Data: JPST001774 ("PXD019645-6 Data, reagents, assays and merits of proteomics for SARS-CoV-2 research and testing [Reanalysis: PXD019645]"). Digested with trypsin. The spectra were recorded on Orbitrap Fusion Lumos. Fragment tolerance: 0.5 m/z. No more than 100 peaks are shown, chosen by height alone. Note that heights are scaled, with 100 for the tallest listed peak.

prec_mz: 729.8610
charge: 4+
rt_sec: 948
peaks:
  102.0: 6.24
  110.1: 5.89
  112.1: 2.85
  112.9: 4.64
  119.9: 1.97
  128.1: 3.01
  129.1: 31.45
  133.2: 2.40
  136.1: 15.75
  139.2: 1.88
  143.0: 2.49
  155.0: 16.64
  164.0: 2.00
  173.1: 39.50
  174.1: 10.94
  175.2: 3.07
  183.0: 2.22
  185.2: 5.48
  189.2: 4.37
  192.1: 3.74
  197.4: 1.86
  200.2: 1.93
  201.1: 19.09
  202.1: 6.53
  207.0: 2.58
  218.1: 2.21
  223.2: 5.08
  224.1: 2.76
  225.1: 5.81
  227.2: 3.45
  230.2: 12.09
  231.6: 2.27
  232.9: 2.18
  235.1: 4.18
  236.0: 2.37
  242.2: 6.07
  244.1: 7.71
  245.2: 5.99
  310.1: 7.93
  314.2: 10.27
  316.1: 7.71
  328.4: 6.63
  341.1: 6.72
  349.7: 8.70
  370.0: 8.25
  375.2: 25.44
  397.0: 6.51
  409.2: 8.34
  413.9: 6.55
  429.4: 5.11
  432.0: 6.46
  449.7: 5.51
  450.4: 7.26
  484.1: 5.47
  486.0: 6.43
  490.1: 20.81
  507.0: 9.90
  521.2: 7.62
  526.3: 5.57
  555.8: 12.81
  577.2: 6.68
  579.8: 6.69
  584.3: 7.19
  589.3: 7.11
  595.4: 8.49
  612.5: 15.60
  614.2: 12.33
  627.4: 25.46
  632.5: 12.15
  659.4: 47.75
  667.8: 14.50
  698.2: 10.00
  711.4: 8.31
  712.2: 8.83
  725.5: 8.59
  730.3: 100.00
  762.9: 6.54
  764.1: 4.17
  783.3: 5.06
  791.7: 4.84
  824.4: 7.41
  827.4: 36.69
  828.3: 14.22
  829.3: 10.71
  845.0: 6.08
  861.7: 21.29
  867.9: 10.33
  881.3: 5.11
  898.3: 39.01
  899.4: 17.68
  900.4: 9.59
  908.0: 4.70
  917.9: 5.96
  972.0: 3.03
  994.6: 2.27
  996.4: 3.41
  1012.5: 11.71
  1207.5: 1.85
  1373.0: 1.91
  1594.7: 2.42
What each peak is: 375.2 y3 | 490.1 y4 | 627.4 y5 | 314.2 y5(2+) | 349.7 y6(2+) | 827.4 y7 | 898.3 y8 | 555.8 y10(2+) | 861.7 y15(2+) | 917.9 y16(2+) | 791.7 y21(3+) | 867.9 y23(3+) | 201.1 b2 | 316.1 b3 | 783.3 b14(2+) | 994.6 y9-NH3 | 183.0 b2-H2O | 614.2 b6-H2O | 173.1 a2 | 612.5 y11(2+) or y16(3+) | 725.5 precursor-H2O(4+) | 110.1 immonium H | 136.1 immonium Y | 828.3 y7 isotope | 899.4 y8 isotope
Peptide candidates:
1) AEDNDSYASEIKELQLVLAEAHDSLR: high
Modified residues: none | Chemical formula: C124H198N34O47 | Monoisotopic mass: 2915.4149 Da | Precursor error: +0.0 ppm | Bond coverage: 13 of 25 | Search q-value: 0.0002 | Observed mass: 2915.415 Da | Residues whose order the peaks leave open: A1-E2, N4-D5, S6-E10, K12-L14, Q15-L16, V17-L18, S24-R26